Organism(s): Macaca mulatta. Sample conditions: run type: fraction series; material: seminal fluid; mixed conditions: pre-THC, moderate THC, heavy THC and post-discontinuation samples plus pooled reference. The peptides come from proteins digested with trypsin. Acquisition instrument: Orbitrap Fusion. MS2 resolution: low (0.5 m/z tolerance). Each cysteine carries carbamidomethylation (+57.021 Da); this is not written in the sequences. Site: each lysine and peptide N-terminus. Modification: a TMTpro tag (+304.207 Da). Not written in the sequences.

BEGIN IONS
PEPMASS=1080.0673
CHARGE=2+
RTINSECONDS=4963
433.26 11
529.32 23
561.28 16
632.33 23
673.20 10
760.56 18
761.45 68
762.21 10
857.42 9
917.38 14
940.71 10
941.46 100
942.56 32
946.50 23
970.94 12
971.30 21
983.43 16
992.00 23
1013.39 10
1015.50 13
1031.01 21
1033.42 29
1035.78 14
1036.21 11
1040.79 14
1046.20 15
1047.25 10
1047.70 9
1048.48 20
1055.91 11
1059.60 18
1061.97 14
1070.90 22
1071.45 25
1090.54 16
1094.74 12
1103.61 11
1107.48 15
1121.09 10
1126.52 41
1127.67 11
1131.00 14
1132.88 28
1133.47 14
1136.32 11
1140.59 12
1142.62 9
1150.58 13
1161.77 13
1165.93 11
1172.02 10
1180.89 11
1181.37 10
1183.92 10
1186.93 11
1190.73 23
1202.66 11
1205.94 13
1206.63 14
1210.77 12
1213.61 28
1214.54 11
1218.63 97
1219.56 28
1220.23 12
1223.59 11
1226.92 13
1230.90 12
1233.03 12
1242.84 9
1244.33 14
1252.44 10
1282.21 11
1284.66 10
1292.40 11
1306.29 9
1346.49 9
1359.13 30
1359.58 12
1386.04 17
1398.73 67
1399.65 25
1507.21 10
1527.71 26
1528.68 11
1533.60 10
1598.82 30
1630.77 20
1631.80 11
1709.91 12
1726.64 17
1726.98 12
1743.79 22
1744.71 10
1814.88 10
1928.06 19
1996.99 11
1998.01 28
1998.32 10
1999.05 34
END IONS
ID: QQAEGQSGQPWELALGR, probability 0.99
Calculated mass: 2158.1092 Da; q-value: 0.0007
Fragment matches: 433.26 b1; 529.32 y5; 561.28 b2; 632.33 b3; 761.45 b4; 941.46 y8; 942.56 y8 isotope; 946.50 b6; 1015.50 b7-H2O; 1033.42 b7; 1070.90 precursor-H2O++; 1090.54 b8; 1126.52 y10; 1127.67 y10 isotope; 1213.61 y11; 1214.54 y11 isotope; 1218.63 b9; 1219.56 b9 isotope; 1398.73 y13; 1399.65 y13 isotope; 1527.71 y14; 1528.68 y14 isotope; 1598.82 y15; 1630.77 b12; 1631.80 b12 isotope; 1743.79 b13; 1744.71 b13 isotope; 1814.88 b14; 1928.06 b15